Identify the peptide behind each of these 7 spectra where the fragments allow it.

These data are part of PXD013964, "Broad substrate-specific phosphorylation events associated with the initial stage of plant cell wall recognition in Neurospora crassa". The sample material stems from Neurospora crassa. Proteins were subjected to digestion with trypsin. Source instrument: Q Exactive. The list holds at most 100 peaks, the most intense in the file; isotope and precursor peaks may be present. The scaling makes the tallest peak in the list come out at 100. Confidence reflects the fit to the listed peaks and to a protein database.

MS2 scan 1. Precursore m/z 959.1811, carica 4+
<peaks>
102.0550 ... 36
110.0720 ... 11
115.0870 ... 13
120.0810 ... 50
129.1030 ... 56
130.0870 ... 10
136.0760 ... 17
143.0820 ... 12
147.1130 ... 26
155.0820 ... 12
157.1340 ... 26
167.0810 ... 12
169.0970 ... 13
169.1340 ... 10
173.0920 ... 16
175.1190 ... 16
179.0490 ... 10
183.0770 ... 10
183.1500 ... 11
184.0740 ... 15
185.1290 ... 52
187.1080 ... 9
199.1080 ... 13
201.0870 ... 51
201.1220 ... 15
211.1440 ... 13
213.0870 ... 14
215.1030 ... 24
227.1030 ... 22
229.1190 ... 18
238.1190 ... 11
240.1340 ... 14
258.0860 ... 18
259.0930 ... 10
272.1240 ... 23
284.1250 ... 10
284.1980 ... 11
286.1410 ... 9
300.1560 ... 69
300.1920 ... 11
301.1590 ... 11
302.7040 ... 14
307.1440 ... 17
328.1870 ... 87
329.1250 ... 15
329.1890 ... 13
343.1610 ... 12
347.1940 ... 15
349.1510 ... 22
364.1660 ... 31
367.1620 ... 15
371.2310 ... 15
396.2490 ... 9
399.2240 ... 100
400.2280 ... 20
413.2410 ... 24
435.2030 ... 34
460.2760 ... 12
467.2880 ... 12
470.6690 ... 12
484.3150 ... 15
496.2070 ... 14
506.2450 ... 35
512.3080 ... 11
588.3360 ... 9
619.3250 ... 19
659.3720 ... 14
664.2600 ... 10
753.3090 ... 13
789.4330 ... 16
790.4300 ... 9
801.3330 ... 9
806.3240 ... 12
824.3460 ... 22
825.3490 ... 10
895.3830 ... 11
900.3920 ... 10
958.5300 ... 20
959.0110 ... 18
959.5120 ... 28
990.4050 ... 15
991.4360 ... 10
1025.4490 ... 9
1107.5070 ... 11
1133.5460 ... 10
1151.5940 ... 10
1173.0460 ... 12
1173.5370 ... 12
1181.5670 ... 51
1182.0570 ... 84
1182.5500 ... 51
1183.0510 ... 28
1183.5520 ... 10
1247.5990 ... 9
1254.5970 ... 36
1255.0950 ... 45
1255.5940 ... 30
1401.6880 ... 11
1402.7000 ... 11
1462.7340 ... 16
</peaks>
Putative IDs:
* EATT(+79.97)EGEAAAEAIPEEEEEKHVSYSEYLAQLAEK isolated at M+2 (tentative, 45%)
* EAT(+79.97)TEGEAAAEAIPEEEEEKHVSYSEYLAQLAEK isolated at M+2 (tentative, 40%)
Taxon: Neurospora crassa
What each peak is, taking the likeliest candidate: a1 (102.0550), imm. H (110.0720), y1-18 (129.1030), y1-17 (130.0870), imm. Y (136.0760), y1 (147.1130), a2 (173.0920), b2-18 (183.0770), b2 (201.0870), b3-18 (284.1250), y3 (347.1940), y4 (460.2760), y5 (588.3360), y6 (659.3720), y10 (1151.5940), y21^2 (1254.5970), y21^2 iso1 (1255.0950), y21^2 iso2 (1255.5940), y12 (1401.6880), y12 iso1 (1402.7000)

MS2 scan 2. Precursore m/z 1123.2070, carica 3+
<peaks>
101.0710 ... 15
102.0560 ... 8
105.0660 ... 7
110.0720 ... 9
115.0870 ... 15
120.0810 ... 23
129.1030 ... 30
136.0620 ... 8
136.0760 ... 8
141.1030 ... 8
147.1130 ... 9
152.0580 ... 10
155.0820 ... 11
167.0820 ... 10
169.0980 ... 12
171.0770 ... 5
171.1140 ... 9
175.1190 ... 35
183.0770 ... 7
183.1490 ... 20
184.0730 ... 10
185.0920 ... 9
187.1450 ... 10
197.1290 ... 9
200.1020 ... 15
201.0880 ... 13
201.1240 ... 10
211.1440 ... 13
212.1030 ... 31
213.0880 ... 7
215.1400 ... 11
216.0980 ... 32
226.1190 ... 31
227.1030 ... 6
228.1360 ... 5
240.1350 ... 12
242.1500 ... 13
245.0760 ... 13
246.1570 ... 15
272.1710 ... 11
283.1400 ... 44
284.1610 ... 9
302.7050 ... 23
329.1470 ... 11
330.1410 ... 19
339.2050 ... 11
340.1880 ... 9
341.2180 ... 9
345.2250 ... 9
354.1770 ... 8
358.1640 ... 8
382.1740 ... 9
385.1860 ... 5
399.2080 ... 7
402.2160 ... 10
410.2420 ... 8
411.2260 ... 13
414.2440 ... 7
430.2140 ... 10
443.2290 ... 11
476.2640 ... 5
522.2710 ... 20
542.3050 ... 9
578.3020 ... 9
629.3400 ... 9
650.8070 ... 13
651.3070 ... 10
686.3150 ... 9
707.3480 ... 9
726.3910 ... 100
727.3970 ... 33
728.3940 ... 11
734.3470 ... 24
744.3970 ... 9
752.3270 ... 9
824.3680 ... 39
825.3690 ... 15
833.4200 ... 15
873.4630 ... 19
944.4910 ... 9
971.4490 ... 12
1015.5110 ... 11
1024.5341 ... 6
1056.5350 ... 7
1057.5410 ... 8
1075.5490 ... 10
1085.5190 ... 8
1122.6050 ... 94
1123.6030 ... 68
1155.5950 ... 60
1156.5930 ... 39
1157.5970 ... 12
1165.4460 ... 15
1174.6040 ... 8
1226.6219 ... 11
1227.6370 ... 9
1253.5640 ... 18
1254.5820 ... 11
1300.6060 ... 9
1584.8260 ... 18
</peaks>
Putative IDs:
* SQNLNEKLEDELSTIQAEAPNAFPSGAS(+79.97)VAR isolated at M+1 (fairly confident, 90%)
Taxon: Neurospora crassa
What each peak is: imm. Q (101.0710), imm. E (102.0560), imm. F (120.0810), y1 (175.1190), b2 (216.0980), y2 (246.1570), int. APN (283.1400), int. QAE (329.1470), b3 (330.1410), y3 (345.2250), int. APNA (354.1770), int. LED (358.1640), y4-98 (414.2440), b4 (443.2290), y6-98 (542.3050), y12-98^2 (578.3020), y7-98 (629.3400), b11^2 (650.8070), b11^2 iso1 (651.3070), b6 (686.3150), b12^2 (707.3480), y8-98 (726.3910), y8-98 iso1 (727.3970), y8-98 iso2 (728.3940), y8 (824.3680), y8 iso1 (825.3690), y9-98 (873.4630), y10-98 (944.4910), b9 (1056.5350), b9 iso1 (1057.5410), y12-98 (1155.5950), y12-98 iso1 (1156.5930), y12-98 iso2 (1157.5970), y13-98 (1226.6219), y12 (1253.5640), b11 (1300.6060)

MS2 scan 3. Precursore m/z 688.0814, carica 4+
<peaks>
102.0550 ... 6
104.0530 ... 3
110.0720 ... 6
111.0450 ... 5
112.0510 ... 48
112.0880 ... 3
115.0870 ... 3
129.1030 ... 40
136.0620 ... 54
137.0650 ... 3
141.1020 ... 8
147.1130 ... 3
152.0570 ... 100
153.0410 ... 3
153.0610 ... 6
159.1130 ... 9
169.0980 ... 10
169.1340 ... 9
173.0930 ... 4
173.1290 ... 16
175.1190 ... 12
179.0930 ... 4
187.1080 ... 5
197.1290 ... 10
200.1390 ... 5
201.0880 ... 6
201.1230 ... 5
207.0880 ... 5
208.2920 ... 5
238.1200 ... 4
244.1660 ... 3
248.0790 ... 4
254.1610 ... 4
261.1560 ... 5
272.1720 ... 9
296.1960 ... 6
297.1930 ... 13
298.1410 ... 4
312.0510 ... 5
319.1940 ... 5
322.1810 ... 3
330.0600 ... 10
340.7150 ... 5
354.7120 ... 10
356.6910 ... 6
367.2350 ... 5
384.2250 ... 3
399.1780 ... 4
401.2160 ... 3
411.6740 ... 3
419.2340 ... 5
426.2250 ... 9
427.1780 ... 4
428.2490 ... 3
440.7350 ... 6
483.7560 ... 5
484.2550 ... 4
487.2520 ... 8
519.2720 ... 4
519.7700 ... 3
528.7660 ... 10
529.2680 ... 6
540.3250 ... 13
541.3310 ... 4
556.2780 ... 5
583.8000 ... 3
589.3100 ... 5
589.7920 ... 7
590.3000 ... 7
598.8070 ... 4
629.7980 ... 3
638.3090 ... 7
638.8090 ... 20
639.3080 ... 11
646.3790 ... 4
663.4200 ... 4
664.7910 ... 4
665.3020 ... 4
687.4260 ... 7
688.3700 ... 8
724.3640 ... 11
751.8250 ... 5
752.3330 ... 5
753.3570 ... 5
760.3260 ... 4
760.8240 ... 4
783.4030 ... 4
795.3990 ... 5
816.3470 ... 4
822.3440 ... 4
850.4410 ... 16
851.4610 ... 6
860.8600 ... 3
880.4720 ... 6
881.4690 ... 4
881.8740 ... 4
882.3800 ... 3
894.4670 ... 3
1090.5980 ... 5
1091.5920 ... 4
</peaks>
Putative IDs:
* RKTAT(+79.97)PAEEAEPAKPVVAPAS(+79.97)PENK isolated at M+1 (leaning, 70%)
* RKT(+79.97)ATPAEEAEPAKPVVAPAS(+79.97)PENK isolated at M+1 (doubtful, 20%)
Taxon: Neurospora crassa
What each peak is, taking the likeliest candidate: imm. E (102.0550), imm. R-17 (112.0880), y1-18 (129.1030), y1 (147.1130), y2 (261.1560), b6-98^2 (319.1940), b7-98^2 (354.7120), y7^2 (411.6740), b8-98^2 (419.2340), b9-98^2 (483.7560), b9-98^2 iso1 (484.2550), y4 (487.2520), b10-98^2 (519.2720), b10-98^2 iso1 (519.7700), b5-98 (540.3250), b5-98 iso1 (541.3310), y5-98 (556.2780), b11-98^2 (583.8000), b5 (638.3090), b5 iso1 (639.3080), y7-98 (724.3640), y8-98 (795.3990), y7 (822.3440), y9-98 (894.4670), y11-98 (1090.5980), y11-98 iso1 (1091.5920)

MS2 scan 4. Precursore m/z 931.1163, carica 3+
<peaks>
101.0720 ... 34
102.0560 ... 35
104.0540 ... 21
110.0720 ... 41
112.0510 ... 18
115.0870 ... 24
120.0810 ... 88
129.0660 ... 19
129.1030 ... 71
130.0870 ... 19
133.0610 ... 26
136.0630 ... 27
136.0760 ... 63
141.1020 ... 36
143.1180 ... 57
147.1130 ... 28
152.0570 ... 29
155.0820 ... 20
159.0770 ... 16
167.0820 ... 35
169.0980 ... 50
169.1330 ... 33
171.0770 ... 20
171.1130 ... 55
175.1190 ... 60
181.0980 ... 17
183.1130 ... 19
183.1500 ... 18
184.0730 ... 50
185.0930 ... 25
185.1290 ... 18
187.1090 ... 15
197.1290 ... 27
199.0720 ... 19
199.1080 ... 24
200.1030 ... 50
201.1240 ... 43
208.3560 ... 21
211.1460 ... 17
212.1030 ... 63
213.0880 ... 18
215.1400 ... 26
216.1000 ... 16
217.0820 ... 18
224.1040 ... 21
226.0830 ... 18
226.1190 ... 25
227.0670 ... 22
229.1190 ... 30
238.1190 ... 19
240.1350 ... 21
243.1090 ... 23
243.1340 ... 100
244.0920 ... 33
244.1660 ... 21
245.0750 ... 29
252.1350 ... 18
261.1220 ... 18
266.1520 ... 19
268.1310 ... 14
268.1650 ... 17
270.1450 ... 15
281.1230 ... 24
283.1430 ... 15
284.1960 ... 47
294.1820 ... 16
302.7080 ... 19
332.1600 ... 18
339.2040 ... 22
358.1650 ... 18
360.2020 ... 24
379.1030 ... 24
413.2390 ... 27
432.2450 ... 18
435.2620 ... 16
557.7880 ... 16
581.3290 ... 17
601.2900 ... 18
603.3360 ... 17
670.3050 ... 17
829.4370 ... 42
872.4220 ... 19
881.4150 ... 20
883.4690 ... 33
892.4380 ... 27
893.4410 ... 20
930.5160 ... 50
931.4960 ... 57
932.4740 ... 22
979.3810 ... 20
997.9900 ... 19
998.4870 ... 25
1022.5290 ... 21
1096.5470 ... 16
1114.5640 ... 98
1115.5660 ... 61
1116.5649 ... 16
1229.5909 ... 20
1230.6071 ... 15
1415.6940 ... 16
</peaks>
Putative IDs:
* GIIEVSVPNS(+79.97)PTTSVDPTSPEWNRK isolated at M+1 (leaning, 65%)
* GIIEVSVPNSPTT(+79.97)SVDPTSPEWNRK isolated at M+1 (doubtful, 10%)
* GIIEVSVPNSPT(+79.97)TSVDPTSPEWNRK isolated at M+1 (doubtful, 10%)
Taxon: Neurospora crassa
What each peak is, taking the likeliest candidate: imm. E (102.0560), y1-18 (129.1030), y1-17 (130.0870), a2 (143.1180), y1 (147.1130), b2 (171.1130), b3 (284.1960), b4 (413.2390), y9^2 (557.7880), b6-18 (581.3290), y4 (603.3360), y6 (829.4370), y16-98^2 (892.4380), y18-98^2 (997.9900), y18-98^2 iso1 (998.4870), y9-18 (1096.5470), y9 (1114.5640), y9 iso1 (1115.5660), y9 iso2 (1116.5649), y10 (1229.5909), y12 (1415.6940)

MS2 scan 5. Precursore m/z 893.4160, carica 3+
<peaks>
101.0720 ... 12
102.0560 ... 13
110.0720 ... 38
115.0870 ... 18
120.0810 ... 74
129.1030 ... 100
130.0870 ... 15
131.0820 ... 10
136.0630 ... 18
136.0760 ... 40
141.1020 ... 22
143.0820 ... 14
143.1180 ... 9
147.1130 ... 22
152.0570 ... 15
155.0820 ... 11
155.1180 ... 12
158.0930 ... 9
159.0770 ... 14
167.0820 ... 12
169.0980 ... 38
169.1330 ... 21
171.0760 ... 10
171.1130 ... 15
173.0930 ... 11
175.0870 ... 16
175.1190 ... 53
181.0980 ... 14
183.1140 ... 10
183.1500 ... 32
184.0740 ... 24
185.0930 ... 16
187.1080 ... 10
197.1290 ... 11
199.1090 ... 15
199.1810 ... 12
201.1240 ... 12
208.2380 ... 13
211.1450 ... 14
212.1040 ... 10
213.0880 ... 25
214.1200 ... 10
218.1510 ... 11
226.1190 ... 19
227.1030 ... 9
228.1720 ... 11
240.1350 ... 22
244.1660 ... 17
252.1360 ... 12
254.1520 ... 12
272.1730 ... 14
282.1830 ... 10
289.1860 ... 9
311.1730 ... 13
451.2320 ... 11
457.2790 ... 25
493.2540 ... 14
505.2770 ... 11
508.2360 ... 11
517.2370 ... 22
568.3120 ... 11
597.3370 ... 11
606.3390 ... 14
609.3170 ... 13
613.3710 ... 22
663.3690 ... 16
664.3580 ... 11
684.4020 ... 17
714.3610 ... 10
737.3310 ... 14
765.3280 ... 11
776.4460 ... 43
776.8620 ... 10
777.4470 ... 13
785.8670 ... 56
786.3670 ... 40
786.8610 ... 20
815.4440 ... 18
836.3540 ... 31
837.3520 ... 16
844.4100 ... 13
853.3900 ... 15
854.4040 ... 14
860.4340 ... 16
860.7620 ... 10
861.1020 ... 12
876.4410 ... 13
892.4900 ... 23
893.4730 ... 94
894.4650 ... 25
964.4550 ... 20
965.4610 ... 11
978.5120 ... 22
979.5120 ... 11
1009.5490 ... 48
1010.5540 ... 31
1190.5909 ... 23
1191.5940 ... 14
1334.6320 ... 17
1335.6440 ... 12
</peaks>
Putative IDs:
* DRDTNYAKS(+79.97)IVGSPDYMAPEVLR isolated at M+1 (fairly confident, 95%)
Taxon: Neurospora crassa
What each peak is: imm. E (102.0560), imm. Y (136.0760), y1-17 (158.0930), y1 (175.1190), b9-98^2 (517.2370), y5 (613.3710), y6 (684.4020), b6 (765.3280), y7 (815.4440), b7 (836.3540), b7 iso1 (837.3520), precursor-98^3 (860.4340), precursor-98^3 iso1 (860.7620), precursor-98^3 iso2 (861.1020), b8 (964.4550), b8 iso1 (965.4610), y8 (978.5120), y8 iso1 (979.5120), y10 (1190.5909), y10 iso1 (1191.5940), y12 (1334.6320), y12 iso1 (1335.6440)

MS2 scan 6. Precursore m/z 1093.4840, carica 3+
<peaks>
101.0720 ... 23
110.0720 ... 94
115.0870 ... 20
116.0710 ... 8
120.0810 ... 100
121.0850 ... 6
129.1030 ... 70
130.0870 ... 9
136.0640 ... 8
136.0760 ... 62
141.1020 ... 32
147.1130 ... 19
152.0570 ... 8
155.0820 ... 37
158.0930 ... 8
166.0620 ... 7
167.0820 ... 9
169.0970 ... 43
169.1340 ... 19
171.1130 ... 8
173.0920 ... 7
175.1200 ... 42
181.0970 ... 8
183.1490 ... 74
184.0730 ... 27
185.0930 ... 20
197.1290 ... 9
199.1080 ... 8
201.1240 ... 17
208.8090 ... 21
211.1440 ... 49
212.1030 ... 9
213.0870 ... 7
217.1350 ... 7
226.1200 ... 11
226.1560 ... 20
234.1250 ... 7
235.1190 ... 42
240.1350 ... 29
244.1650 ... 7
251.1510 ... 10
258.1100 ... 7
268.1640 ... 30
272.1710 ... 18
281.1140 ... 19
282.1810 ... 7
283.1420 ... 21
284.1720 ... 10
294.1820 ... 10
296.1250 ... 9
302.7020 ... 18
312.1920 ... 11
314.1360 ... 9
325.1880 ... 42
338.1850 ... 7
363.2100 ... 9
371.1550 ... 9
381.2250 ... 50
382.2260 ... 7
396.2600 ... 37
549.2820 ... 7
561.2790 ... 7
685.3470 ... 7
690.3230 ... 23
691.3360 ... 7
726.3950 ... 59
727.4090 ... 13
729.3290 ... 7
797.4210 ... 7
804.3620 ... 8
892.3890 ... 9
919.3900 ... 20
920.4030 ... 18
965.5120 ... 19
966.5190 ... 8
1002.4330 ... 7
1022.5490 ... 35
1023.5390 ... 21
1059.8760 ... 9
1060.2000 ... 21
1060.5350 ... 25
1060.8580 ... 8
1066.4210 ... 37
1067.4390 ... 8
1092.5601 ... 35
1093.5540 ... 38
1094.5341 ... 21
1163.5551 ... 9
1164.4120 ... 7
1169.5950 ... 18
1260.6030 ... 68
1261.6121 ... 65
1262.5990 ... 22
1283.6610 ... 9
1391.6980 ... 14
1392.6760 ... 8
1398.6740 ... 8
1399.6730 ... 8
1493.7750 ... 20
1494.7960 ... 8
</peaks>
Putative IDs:
* RTYAS(+79.97)ENDM(+15.99)PSEGSYPINFGPAAPFTPHK isolated at M+1 (leaning, 75%)
* RT(+79.97)YASENDM(+15.99)PSEGSYPINFGPAAPFTPHK isolated at M+1 (doubtful, 20%)
Taxon: Neurospora crassa
What each peak is, taking the likeliest candidate: imm. H (110.0720), imm. F (120.0810), imm. F iso1 (121.0850), y1-18 (129.1030), y1-17 (130.0870), imm. Y (136.0760), y1 (147.1130), int. GPA (226.1200), int. PAA (240.1350), y2 (284.1720), int. PSE-18 (296.1250), int. PSE (314.1360), int. PIN (325.1880), int. PSEG (371.1550), y3 (381.2250), y3 iso1 (382.2260), b5-98 (561.2790), b6-98 (690.3230), y6 (726.3950), y7 (797.4210), b7-98 (804.3620), b8-98 (919.3900), y9 (965.5120), y9 iso1 (966.5190), y10 (1022.5490), b9-98 (1066.4210), b9 (1164.4120), y11 (1169.5950), y12 (1283.6610), y14 (1493.7750)

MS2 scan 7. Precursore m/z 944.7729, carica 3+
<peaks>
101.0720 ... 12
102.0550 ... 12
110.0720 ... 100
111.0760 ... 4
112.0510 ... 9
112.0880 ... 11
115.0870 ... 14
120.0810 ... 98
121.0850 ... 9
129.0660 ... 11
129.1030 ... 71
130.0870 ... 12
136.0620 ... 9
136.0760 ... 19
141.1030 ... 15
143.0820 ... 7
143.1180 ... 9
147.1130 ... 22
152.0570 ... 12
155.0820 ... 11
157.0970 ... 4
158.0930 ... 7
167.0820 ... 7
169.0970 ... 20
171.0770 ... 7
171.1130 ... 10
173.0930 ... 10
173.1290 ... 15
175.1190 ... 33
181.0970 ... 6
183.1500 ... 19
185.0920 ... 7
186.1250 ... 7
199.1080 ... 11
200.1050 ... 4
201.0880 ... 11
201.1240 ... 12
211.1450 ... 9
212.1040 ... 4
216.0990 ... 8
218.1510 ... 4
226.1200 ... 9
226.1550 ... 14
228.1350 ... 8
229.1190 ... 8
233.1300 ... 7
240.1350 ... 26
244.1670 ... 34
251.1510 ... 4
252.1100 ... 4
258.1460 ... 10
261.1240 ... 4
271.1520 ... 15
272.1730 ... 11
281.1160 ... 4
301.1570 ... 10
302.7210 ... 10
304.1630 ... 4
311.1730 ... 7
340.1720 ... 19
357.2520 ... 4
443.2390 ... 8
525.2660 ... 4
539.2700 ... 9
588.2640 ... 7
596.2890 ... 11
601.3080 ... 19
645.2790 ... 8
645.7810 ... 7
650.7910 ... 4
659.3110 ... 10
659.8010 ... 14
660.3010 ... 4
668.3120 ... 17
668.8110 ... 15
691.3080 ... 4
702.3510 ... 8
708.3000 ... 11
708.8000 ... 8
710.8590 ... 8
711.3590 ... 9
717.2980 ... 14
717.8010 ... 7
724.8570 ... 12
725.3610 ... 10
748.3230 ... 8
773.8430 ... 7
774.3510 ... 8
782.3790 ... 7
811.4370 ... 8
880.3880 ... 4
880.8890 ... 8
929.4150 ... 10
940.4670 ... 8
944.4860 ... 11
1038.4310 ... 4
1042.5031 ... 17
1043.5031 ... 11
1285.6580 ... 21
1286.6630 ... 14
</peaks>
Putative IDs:
* RNS(+79.97)GGTIGTNHNSGLPYTSAGNTHLPK isolated at M+1 (leaning, 70%)
* RNSGGT(+79.97)IGTNHNSGLPYTSAGNTHLPK isolated at M+1 (doubtful, 15%)
* RNSGGTIGT(+79.97)NHNSGLPYTSAGNTHLPK isolated at M+1 (doubtful, 5%)
Taxon: Neurospora crassa
What each peak is, taking the likeliest candidate: imm. H (110.0720), imm. H iso1 (111.0760), imm. R-17 (112.0880), y1-18 (129.1030), y1-17 (130.0870), imm. Y (136.0760), y1 (147.1130), int. GGT (216.0990), y2-18 (226.1550), int. SGL-18 (240.1350), y2 (244.1670), int. SGL (258.1460), b2 (271.1520), b3-98 (340.1720), y3 (357.2520), b11-98^2 (539.2700), b11^2 (588.2640), b12-98^2 (596.2890), b12^2 (645.2790), b12^2 iso1 (645.7810), b14-98^2 (668.3120), b14-98^2 iso1 (668.8110), b14-18^2 (708.3000), b14-18^2 iso1 (708.8000), b14^2 (717.2980), b14^2 iso1 (717.8010), b15-98^2 (724.8570), b15-98^2 iso1 (725.3610), b7-18 (748.3230), b15^2 (773.8430), b15^2 iso1 (774.3510), b10-98 (940.4670), b10 (1038.4310), y12 (1285.6580), y12 iso1 (1286.6630)